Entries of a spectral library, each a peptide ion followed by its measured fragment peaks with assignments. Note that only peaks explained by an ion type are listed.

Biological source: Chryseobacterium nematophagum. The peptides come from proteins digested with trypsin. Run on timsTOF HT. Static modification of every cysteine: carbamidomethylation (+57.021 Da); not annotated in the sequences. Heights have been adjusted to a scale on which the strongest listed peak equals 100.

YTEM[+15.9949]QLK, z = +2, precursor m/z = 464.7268
237.125 <4> (a_2); 371.228 <2> (y_3-NH3); 378.134 <2> (internal-TEM[+15.9949]); 387.134 <5> (internal-EM[+15.9949]Q-H2O); 388.257 <4> (y_3); 405.144 <7> (internal-EM[+15.9949]Q); 455.721 <3> (parent-H2O++); 471.296 <6> (y_4-CH4SO);
506.192 <5> (internal-TEM[+15.9949]Q); 518.227 <2> (internal-EM[+15.9949]QL); 535.292 <14> (y_4); 600.335 <33> (y_5-CH4SO); 646.323 <8> (y_5-H2O); 664.334 <52> (y_5); 701.383 <55> (y_6-CH4SO); 747.365 <2> (y_6-H2O);
765.382 <100> (y_6)
Probability: 99%